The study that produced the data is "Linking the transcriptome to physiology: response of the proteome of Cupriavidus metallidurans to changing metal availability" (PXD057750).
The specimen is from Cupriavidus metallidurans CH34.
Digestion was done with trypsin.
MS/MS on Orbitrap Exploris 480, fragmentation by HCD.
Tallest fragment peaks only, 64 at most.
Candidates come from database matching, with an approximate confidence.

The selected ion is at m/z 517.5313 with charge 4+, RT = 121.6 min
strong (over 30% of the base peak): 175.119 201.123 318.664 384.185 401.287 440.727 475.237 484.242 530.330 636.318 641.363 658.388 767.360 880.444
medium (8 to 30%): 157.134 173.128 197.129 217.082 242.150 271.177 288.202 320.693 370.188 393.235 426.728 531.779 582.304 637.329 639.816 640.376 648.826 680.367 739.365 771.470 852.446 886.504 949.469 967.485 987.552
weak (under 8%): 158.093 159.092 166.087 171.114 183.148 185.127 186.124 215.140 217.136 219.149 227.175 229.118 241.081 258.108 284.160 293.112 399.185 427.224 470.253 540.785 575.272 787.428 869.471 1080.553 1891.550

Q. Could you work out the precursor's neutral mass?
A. 2066.096 Da, the result of (m/z minus 1.00728) times 4.

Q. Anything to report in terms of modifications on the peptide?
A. Negative.

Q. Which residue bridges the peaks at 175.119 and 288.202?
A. Between the peaks lies a gap of 113.083, matching leucine or isoleucine (L/I), for which the residue mass is 113.084.

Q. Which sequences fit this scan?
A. RVHGGEMLSLTDIQEILR
Estimated probability: 99%

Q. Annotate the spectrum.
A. 175.119 [y1], 288.202 [y2], 401.287 [y3], 530.330 [y4], 658.388 [y5], 771.470 [y6], 886.504 [y7], 987.552 [y8], 393.235 [b3], 636.318 [b6], 318.664 [b6++], 767.360 [b7], 384.185 [b7++], 880.444 [b8], 440.727 [b8++], 967.485 [b9], 484.242 [b9++], 1080.553 [b10], 540.785 [b10++], 648.826 [b12++], 158.093 [y1-NH3], 271.177 [y2-NH3], 640.376 [y5-H2O], 641.363 [y5-NH3], 320.693 [y5-H2O++], 869.471 [y7-NH3], 949.469 [b9-H2O], 475.237 [b9-H2O++], 531.779 [b10-H2O++], 582.304 [b11-H2O++], 639.816 [b12-H2O++], 739.365 [a7], 852.446 [a8], 173.128 [int LS-CO], 197.129 [int LT-H2O], 201.123 [int LS], 215.140 [int LT], 217.082 [int TD], 227.175 [int IL], 229.118 [int DI], 242.150 [int IQ], 258.108 [int QE]